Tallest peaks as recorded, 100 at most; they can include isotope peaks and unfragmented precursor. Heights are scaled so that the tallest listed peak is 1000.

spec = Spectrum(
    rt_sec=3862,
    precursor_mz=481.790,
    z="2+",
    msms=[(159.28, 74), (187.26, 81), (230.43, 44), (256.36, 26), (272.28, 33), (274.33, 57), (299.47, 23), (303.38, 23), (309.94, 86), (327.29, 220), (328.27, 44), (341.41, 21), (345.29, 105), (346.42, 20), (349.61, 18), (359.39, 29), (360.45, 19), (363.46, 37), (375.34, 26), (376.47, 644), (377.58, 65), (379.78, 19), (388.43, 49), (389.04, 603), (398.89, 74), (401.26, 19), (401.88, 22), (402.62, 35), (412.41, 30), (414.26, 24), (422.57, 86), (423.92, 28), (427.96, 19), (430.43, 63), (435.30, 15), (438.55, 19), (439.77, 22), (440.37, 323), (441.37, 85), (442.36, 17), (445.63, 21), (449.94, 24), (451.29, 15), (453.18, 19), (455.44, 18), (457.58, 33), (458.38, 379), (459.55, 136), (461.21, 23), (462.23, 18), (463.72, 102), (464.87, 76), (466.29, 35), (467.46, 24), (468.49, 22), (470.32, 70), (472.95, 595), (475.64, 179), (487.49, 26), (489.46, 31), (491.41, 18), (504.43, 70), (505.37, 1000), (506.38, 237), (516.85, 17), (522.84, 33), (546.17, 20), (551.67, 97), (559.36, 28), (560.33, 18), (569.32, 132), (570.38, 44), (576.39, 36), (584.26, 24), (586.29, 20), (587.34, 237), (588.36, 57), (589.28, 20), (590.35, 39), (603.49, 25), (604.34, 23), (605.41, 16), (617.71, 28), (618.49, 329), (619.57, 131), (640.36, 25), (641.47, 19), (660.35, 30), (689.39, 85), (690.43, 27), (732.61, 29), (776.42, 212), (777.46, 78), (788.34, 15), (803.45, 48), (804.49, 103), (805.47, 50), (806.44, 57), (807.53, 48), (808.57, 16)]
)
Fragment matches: 159.28 (a2); 187.26 (b2); 327.29 (b4-18); 345.29 (b4); 376.47 (y1); 377.58 (y1 13C); 389.04 (y5^2); 440.37 (b5-18); 441.37 (b5-18 13C); 458.38 (b5); 459.55 (b5 13C); 472.95 (precursor-18^2); 505.37 (y2); 506.38 (y2 13C); 569.32 (b6-18); 570.38 (b6-18 13C); 587.34 (b6); 588.36 (b6 13C); 618.49 (y3); 619.57 (y3 13C); 689.39 (y4); 690.43 (y4 13C); 776.42 (y5); 777.46 (y5 13C)
Peptide matches:
  SVSALEK[+229.1629]: secure, 99%
Mods: a TMT 6/10/11-plex tag on K7
Formula: C39[13C]4H76N9[15N]O14
Matched intensity: 68%
Order taken from the database: S1-V2

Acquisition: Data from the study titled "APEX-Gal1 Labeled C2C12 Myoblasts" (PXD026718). Organism(s): Mus musculus. Conditions of this sample: strain: C2C12; material: myoblast cells; treatment: APEX-galectin-1 proximity labeling; extract: streptavidin enrichment of biotinylated proteins. The protease used was trypsin. The mass spectrometer used was Orbitrap Fusion, with CID as the fragmentation method. MS2 resolution: low (0.5 m/z tolerance).